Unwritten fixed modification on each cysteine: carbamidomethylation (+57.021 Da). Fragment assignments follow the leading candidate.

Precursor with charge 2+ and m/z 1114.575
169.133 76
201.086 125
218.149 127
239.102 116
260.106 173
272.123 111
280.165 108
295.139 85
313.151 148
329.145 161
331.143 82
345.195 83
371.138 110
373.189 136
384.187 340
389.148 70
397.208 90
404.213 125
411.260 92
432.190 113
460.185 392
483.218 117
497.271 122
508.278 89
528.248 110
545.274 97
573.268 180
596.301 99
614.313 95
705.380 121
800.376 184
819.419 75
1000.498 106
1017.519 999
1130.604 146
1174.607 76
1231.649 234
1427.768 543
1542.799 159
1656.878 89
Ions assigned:
218.149  y2 +AK
404.213  y4 +AD
705.380  y7 +STI
819.419  y8 +N
1017.519  y10 +PT
1130.604  y11 +L
1231.649  y12 +T
1427.768  y14 +PV
1542.799  y15 +D
201.086  b2 +AE
272.123  b3 +A
329.145  b4 +G
460.185  b5 +M
573.268  b6 +I
1000.498  y10-NH3
432.190  a5
545.274  a6
260.106  AGM internal
295.139  PTN-H2O internal
313.151  PTN internal
373.189  AGMI internal
389.148  EAGM internal
411.260  PVTL internal
614.313  PTNSTI internal
Top candidate: AEAGMIIDPVTLPTNSTIADAK [very strong, 99%]
Monoisotopic mass: 2227.1406 Da; Explained intensity: 71%; Measured neutral mass: 2227.135 Da; Order not shown by the fragments: A1-E2, P9-V10, P13-T14, S16-I18, A19-D20, A21-K22

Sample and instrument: Biological source: Flavobacterium johnsoniae UW101. The study characterises the O-glycoproteome of the gliding Bacteroidota bacterium Flavobacterium johnsoniae, identifying glycosylation sites and the major glycan structure. Cells were fractionated into membrane (cell envelope), soluble and culture fluid fractions. Each fraction was separated by SDS-PAGE into 12 bands and analysed. Recorded for this sample: strain: UW101; extract: SDS-PAGE gel bands, trypsin digest. The proteins underwent trypsin digestion. Tandem mass spectra were obtained on Orbitrap Fusion Lumos.